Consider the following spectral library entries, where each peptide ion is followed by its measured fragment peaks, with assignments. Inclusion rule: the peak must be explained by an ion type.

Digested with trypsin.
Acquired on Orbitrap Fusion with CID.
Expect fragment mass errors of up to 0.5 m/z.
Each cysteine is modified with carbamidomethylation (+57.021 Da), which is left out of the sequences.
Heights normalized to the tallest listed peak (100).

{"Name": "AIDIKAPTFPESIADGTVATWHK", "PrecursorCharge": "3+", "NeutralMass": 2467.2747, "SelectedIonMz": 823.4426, "peaks": {"300.15": [27, "b3"], "385.26": [22, "a4"], "413.33": [20, "b4"], "571.40": [38, "y4"], "612.37": [48, "b6"], "642.40": [76, "y5"], "683.52": [36, "b13-H2O^2"], "692.35": [18, "b13^2 or b7-NH3"], "741.46": [43, "y6"], "742.44": [18, "y6+i"], "747.56": [23, "y14-H2O^2"], "756.53": [43, "y14^2"], "762.38": [23, "y21^3"], "842.51": [30, "y7"], "899.49": [55, "y8"], "928.95": [40, "y17^2"], "957.59": [76, "b9"], "958.57": [50, "b9+i"], "964.38": [30, "y18^2"], "1014.52": [92, "y9"], "1015.52": [32, "y9+i"], "1028.63": [66, "y19^2"], "1067.57": [23, "y10-H2O"], "1068.51": [28, "y10-NH3"], "1085.56": [100, "y10"], "1086.45": [81, "y10+i"], "1143.08": [26, "y21^2"]}}
How sure: confident, 99%

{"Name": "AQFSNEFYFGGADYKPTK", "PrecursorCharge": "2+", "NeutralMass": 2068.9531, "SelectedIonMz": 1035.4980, "peaks": {"345.19": [55, "y3"], "824.36": [38, "b7"], "927.77": [26, "y16-NH3^2"], "936.56": [68, "y9"], "1083.51": [100, "y10"], "1393.69": [57, "y12"], "1394.70": [41, "y12+i"]}}
How sure: confident, 99%